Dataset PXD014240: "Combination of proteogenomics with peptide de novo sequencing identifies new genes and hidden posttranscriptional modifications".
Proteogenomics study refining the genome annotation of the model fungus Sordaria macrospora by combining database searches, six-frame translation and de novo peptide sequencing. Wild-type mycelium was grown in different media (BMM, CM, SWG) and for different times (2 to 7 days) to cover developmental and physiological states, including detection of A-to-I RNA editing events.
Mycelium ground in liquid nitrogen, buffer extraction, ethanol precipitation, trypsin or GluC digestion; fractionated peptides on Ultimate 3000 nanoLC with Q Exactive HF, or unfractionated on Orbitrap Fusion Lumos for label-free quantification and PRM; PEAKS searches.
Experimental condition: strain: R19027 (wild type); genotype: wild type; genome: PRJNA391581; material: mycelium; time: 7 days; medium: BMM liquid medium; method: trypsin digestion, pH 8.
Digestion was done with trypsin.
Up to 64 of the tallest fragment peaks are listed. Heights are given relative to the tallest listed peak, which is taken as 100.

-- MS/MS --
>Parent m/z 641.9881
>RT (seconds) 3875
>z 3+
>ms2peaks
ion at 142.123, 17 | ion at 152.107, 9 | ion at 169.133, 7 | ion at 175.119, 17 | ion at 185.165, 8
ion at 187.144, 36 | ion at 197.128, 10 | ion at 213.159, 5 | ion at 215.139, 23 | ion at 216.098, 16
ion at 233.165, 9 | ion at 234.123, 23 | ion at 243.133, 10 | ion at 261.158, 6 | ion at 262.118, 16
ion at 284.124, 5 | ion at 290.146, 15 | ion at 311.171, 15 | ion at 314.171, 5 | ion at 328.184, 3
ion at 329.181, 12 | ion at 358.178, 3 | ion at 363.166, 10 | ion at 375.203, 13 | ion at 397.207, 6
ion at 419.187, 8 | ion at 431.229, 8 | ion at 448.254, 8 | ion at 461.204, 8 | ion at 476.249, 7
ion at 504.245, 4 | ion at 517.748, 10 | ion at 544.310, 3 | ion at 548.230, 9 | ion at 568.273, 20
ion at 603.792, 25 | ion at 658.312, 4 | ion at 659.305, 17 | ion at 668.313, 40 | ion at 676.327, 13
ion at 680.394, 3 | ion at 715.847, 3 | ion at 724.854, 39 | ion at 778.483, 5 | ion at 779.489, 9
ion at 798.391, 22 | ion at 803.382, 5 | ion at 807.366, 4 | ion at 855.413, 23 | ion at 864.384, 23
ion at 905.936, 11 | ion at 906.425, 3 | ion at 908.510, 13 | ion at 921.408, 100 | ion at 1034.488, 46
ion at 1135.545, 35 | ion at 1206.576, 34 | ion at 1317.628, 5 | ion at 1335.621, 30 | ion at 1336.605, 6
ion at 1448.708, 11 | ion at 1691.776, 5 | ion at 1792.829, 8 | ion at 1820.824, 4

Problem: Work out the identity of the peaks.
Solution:
921.41 y8
1034.49 y9
668.31 y12++
724.85 y13++
187.14 a2
1135.55 y10
1206.58 y11
1335.62 y12
603.79 y11++
855.41 y15++
864.38 y7
215.14 b2
234.12 internal-NF-CO
798.39 y14++
568.27 y10++
175.12 y1
659.31 y5-NH3
262.12 internal-NF
216.10 internal-TN
290.15 y2
311.17 b3-H2O
676.33 y5
375.20 internal-NFL
329.18 b3
1448.71 y13
905.94 y16++
363.17 internal-TNF
517.75 y9++
197.13 b2-H2O
243.13 internal-LE
548.23 y4
233.17 internal-FL-CO
448.25 a4
461.20 y8++
419.19 y3
476.25 b4
261.16 internal-FL
314.17 internal-LEA
807.37 y6
504.25 internal-NFLE
658.31 y5-H2O
715.85 y13-H2O++

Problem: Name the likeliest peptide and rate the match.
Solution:
1) LTNFLEATLGGMKEEDR: 0.99